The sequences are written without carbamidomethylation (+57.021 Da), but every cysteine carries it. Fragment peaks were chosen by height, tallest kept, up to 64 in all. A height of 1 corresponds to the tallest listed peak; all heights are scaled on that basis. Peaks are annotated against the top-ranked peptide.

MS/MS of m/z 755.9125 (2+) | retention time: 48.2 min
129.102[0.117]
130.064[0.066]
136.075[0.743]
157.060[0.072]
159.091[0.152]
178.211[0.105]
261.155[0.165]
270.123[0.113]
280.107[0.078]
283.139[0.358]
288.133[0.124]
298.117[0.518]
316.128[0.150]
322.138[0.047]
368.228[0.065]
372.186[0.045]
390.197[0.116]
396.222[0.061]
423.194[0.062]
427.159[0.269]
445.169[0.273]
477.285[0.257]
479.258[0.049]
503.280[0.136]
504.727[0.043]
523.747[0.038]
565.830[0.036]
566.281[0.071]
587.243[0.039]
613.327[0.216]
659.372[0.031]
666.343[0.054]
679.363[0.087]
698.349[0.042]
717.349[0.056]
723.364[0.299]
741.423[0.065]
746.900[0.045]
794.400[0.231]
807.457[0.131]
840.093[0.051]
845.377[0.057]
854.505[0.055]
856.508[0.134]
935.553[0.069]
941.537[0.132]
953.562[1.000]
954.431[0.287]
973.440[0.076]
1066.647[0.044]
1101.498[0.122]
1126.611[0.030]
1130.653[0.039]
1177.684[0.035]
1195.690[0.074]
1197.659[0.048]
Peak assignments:
mz,ion
129.10,y1-H2O
159.09,immonium W
288.13,a2
298.12,b2-H2O
316.13,b2
427.16,b3-H2O
445.17,b3
477.29,y8++
566.28,internal PPIEE
679.36,internal PPIEEL
746.90,precursor-H2O++
856.51,y7
935.55,y8-H2O
953.56,y8
1066.65,y9
1177.68,y10-H2O
1195.69,y10
Candidate: EWELPPIEELKK
Conf.: 90%
Precursor error: +1.7 ppm
Cleavages seen: 4 of 11
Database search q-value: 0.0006
Protein: Geranylgeranyl reductase (MSMEI_0998, I7G7T9)
Protein's organism: Mycolicibacterium smegmatis
Precursor neutral mass: 1509.810 Da
Order not shown by the fragments: E1-W2, P6-K12
Probable second peptide in the scan: SAYPGQITSNM(+15.99)FCAGYLEGGK (3+, m/z 756.34): y3 261.16, b3 322.14, y4 390.20, y5 503.28, y6 666.34, b7 717.35, y7 723.36, y8 794.40, y9 954.43, y10 1101.50

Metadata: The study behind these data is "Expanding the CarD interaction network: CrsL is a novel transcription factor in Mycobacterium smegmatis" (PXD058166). Derived from Mycolicibacterium smegmatis. Recorded for this sample: material: cells; genotype: ApeB-FLAG; treatment: anhydrotetracycline induction; dose: 10 ng/mL anhydrotetracycline; time: stationary phase (24 h); medium: Middlebrook 7H9 with 0.2% glycerol and 0.05% Tween 80; extract: anti-FLAG immunoprecipitation eluate. Digestion of the proteins employed trypsin. Acquired on Orbitrap Fusion Lumos with HCD.